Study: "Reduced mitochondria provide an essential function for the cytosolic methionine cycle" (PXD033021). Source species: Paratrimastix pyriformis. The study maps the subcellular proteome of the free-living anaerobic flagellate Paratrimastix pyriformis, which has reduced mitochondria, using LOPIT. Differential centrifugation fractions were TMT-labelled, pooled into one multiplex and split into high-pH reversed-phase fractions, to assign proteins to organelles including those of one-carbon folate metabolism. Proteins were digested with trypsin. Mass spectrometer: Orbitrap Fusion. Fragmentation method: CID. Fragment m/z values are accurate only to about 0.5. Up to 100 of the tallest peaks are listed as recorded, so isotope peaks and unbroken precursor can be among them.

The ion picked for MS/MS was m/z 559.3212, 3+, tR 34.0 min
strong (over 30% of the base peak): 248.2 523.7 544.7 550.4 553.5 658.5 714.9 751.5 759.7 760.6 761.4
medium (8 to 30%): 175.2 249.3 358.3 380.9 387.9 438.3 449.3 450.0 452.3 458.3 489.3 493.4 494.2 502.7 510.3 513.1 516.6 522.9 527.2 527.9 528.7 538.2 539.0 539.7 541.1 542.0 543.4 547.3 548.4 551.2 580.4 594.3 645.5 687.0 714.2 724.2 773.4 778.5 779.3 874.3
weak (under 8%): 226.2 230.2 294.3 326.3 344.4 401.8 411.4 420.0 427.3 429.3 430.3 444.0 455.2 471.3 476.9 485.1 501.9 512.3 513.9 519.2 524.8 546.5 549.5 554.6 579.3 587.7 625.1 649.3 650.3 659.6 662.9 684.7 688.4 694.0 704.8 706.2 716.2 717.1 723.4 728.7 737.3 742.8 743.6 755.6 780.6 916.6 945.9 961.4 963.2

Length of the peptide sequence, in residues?
The peptide has 11 residues.

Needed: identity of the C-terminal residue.
Residue: arginine (R).

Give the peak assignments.
175.2	y1
489.3	y4
645.5	y6
773.4	y7
874.3	y8
961.4	y9
358.3	b2++
452.3	b4++
516.6	b5++
544.7	b6++
594.3	b7++
658.5	b8++
687.0	b9++
751.5	b10++
471.3	y4-H2O
553.5	prec-H2O+++

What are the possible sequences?
* [TMT6plex]-K[TMT6plex]QSTQGVQGER | confident, 99%

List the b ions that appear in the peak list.
b2, b4, b5, b6, b7, b8, b9 and b10.

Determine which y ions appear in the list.
y1, y4, y6, y7, y8 and y9.

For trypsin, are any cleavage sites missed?
1 missed: after K1.